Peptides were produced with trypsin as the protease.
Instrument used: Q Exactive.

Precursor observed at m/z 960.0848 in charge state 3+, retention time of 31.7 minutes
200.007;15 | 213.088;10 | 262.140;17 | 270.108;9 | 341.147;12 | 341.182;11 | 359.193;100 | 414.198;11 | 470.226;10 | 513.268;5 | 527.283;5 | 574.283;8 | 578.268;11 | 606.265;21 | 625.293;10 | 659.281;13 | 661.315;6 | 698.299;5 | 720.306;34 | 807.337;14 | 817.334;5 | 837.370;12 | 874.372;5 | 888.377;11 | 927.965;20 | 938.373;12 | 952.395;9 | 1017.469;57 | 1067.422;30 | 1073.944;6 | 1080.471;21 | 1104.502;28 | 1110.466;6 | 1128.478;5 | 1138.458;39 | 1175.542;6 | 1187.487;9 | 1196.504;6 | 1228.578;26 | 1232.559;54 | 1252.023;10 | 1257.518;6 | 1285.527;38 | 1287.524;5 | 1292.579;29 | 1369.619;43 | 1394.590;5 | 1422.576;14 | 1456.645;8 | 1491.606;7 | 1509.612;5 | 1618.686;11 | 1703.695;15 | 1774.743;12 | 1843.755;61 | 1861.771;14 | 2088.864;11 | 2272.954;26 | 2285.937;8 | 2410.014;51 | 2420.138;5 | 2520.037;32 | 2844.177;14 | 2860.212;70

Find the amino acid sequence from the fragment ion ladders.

The 3+ precursor ion, m/z 960.0848, has neutral mass 2877.233 Da.

y series (read from the C-terminus; start 19.018, water plus a proton):
y2 262.140: +243.122 = perhaps D + K, or R + S (order unknown)
y3 359.193: +97.053 = P
y5 574.283: +215.090 = perhaps N + T, or Q + S (order unknown)
y6 661.315: +87.032 = S
y? 1017.469: +356.154 = unidentified residues
y? 1104.502: +87.033 = S
y? 1175.542: +71.040 = A
y? 1232.559: +57.017 = G
y? 1369.619: +137.060 = H
y? 1456.645: +87.026 = S
y? 2272.954: +816.309 = unidentified residues
y? 2410.014: +137.060 = H
Last y ion to whole peptide (MH+): 468.23 = unidentified residues

Beginning at a proton (1.007), read the b ions from the N-terminus:
b? 270.108: +269.101 = unidentified residues
b? 341.147: +71.039 = A
b? 606.265: +265.118 = perhaps H + Q (order unknown)
b? 720.306: +114.041 = N
b? 807.337: +87.031 = S
b? 938.373: +131.036 = M
b? 1067.422: +129.049 = E
b? 1138.458: +71.036 = A
b? 1285.527: +147.069 = F
b? 1422.576: +137.049 = H
b? 1509.612: +87.036 = S
b? 1703.695: +194.083 = perhaps G + H (order unknown)
b? 1774.743: +71.048 = A
b? 1861.771: +87.028 = S
b? 2520.037: +658.266 = unidentified residues
What is left from the last b ion to MH+ less water: 340.19 = unidentified residues

Between the cleavages of b 341.147 and y 2410.014, by the precursor mass: 128.09 = Q

Result: [269.101 Da]AQHNSMEAFHSHGAS[356.154 Da]S[215.090 Da]P[243.122 Da], incomplete where a mass is shown.

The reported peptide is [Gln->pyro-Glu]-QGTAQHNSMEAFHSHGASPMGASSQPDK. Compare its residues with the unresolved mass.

The gap of 269.101 is [Gln->pyro-Glu]-QGT, calculated 269.101.
The gap of 356.154 is PMGA, calculated 356.152.
The gap of 215.090 is SQ, calculated 215.091.
The gap of 243.122 is DK, calculated 243.122.
Total: 2877.219 Da calculated, 2877.233 Da from the precursor.

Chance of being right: 99%
Labelled peaks: int. PD 213.09, y2 262.14, b3 270.11, b4 341.15, y3-H2O 341.18, y3 359.19, y4-NH3 470.23, y5 574.28, a6 578.27, b6 606.27, y6 661.32, b7 720.31, b8 807.34, b9 938.37, y10 1017.47, b10 1067.42, b21^2 1073.94, y11 1104.50, a11 1110.47, y22-NH3^2 1128.48, b11 1138.46, y12 1175.54, b24-H2O^2 1187.49, b24^2 1196.50, y13 1232.56, b25-NH3^2 1252.02, b12 1285.53, y14 1369.62, a13 1394.59, b13 1422.58, y15 1456.65, b14-H2O 1491.61, b14 1509.61, b16 1703.70, b17 1774.74, b18-H2O 1843.76, b18 1861.77, y22 2272.95, y23 2410.01, b25 2520.04